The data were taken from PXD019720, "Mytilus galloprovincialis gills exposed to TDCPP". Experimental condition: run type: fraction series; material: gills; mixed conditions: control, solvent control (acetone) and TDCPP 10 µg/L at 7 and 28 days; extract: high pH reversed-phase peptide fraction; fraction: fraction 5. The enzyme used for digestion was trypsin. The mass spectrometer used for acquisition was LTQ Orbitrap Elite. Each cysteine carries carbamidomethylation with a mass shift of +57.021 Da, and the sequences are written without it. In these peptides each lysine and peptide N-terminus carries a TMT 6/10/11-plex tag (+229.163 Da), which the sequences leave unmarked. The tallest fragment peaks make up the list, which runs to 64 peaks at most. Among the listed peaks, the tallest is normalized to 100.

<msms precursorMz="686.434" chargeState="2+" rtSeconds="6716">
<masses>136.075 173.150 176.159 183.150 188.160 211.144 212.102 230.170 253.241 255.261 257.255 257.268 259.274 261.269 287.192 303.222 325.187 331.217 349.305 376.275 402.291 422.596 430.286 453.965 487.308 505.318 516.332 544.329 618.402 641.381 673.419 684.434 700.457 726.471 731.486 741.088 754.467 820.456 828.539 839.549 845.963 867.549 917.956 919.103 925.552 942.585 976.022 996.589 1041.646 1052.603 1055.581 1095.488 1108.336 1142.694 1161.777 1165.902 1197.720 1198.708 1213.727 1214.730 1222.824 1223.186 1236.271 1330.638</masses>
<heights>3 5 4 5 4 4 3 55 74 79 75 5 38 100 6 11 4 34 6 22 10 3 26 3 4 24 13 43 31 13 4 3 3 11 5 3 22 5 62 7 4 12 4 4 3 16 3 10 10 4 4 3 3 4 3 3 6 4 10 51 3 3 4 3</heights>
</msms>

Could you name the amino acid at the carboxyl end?
Lysine (K)

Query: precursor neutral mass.
1370.853 Da, where the mass equals 2 times (m/z − 1.00728).

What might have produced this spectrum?
TVNPLIEK
Conf.: 99%
Next best: -

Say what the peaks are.
y(1) = 376.28, y(2) = 505.32, y(3) = 618.40, y(4) = 731.49, y(5) = 828.54, y(6) = 942.59, y(7) = 1041.65, b(1) = 331.22, b(2) = 430.29, b(3) = 544.33, b(4) = 641.38, b(5) = 754.47, b(6) = 867.55, b(7) = 996.59, y(2)-18 = 487.31, y(6)-17 = 925.55, a(1) = 303.22, a(2) = 402.29, a(3) = 516.33, a(5) = 726.47, a(6) = 839.55, int(NPL) = 325.19, tag ion = 230.17

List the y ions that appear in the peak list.
y1, y2, y3, y4, y5, y6 and y7.

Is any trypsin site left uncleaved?
Missed cleavages: none.

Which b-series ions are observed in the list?
b1, b2, b3, b4, b5, b6 and b7.